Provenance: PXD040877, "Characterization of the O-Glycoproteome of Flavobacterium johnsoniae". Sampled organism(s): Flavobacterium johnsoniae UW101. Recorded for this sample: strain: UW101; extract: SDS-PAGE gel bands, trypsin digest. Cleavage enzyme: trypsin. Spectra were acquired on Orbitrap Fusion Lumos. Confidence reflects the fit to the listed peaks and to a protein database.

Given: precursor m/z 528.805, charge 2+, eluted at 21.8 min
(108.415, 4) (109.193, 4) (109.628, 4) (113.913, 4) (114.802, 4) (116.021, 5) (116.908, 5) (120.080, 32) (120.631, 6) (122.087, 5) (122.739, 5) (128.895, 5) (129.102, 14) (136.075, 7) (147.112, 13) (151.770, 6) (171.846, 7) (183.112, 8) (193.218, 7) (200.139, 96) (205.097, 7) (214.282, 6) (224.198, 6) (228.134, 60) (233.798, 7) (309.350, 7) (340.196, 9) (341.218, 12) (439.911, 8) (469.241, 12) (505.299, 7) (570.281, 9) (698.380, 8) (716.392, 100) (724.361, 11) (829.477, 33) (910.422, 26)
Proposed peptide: NIIPNKETK (prob. 0.98)
Molecular formula: C46H81N13O15
Protein: Hypothetical lipoprotein (Fjoh_2579, A5FGR3)
Location: 162-170
Observed mass: 1055.595 Da
Order not shown by the fragments: N1-I2, P4-N5, K6-T8
Ions assigned:
147.112 y1
505.299 y4
716.392 y6
829.477 y7
228.134 b2
341.218 b3
129.102 y1-H2O
698.380 y6-H2O
200.139 a2
340.196 internal PNK
469.241 internal PNKE